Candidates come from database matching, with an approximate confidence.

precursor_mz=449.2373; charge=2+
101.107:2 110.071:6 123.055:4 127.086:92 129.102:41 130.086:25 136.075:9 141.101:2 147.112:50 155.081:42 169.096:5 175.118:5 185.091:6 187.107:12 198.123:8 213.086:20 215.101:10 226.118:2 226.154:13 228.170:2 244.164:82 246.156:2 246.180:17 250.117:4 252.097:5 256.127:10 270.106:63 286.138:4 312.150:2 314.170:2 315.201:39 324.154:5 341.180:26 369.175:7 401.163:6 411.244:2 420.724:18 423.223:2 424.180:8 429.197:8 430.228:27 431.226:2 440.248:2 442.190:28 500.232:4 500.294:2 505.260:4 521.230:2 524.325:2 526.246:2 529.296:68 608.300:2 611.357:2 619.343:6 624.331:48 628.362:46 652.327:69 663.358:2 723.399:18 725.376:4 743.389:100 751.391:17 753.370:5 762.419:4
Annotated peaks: 147.112 y1; 244.164 y2; 315.201 y3; 430.228 y4; 529.296 y5; 628.362 y6; 743.389 y7; 420.724 y8 2+; 155.081 b2; 270.106 b3; 369.175 b4; 129.102 y1-H2O; 130.086 y1-NH3; 226.154 y2-H2O; 725.376 y7-H2O; 252.097 b3-H2O; 127.086 a2; 341.180 a4; 141.101 internal-AP-CO; 169.096 internal-AP; 185.091 internal-PD-CO; 187.107 internal-DV-CO; 213.086 internal-PD; 215.101 internal-DV; 286.138 internal-VDA; 314.170 internal-DVV; 429.197 internal-DVVD; 526.246 internal-PDVVD; 101.107 immonium K
Proposed sequence: GPDVVDAPK
P(correct): 99%
Elemental formula: C39H64N10O14
Source protein: Protease, insulinase family/protease, insulinase family (VC_0554, Q9KUG7)
Residues: 265-273
Precursor neutral mass: 896.460 Da

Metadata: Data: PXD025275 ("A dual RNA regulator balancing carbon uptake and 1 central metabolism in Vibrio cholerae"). Material from Vibrio cholerae O1 biovar El Tor str. N16961 was analysed. Co-immunoprecipitation proteomics to identify proteins binding the small protein VcdP in Vibrio cholerae. Wild-type cells carrying an empty vector control or a SPA-tagged VcdP over-expression plasmid were pulled down with anti-FLAG antibody, in three replicates each. Recorded for this sample: material: cell lysate immunoprecipitate; genotype: wild type with SPA-tagged vcdP over-expression plasmid; treatment: anti-FLAG pull-down; medium: LB; time: mid-log phase. Proteins were cut into peptides with trypsin. Data were collected with HCD fragmentation on Q Exactive Plus.